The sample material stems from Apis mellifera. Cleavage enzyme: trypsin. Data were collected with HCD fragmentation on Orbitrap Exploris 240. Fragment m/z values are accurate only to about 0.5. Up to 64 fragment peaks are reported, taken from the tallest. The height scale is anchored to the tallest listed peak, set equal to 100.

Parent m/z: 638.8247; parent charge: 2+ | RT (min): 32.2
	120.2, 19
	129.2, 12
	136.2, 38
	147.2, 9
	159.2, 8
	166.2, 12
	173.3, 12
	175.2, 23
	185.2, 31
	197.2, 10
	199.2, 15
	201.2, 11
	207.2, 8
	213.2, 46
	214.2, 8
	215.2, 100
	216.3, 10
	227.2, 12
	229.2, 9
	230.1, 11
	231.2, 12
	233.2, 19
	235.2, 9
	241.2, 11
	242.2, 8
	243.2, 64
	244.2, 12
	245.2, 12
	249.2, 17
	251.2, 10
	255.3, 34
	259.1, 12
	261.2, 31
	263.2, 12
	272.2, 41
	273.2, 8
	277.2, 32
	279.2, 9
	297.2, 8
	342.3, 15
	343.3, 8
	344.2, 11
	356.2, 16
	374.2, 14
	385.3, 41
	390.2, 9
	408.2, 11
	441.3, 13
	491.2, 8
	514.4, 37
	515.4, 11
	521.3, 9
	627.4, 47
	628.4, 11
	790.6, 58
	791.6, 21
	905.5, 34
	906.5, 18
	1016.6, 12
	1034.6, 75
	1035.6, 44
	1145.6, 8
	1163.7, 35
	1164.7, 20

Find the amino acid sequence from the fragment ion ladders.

The precursor has m/z 638.8247 and charge 2+, which gives a neutral mass of 1275.635 Da.

y series, reading in from the C-terminus, initial value water plus a proton (19.018):
y1 175.2: +156.2 = R
y2 272.2: +97.0 = P
y3 385.3: +113.1 = L/I
y4 514.4: +129.1 = E
y5 627.4: +113.0 = L/I
y6 790.6: +163.2 = Y
y7 905.5: +114.9 = D
y8 1034.6: +129.1 = E
y9 1163.7: +129.1 = E
From the last y ion up to MH+: 112.9 = L/I

The matching sequence is IEEDYLELPR, which has a calculated mass of 1275.635 Da. These steps cannot tell L from I.

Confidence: firm, 99%
Marked peaks: y1+ 175.2, y2+ 272.2, y3+ 385.3, y4+ 514.4, y5+ 627.4, y6+ 790.6, y7+ 905.5, y8+ 1034.6, y9+ 1163.7, b2+ 243.2, y8-H2O+ 1016.6, y9-H2O+ 1145.6, a2+ 215.2, a3+ 344.2, Y immonium 136.2, y4+ 13C 515.4, y5+ 13C 628.4, y6+ 13C 791.6, y7+ 13C 906.5, y8+ 13C 1035.6, y9+ 13C 1164.7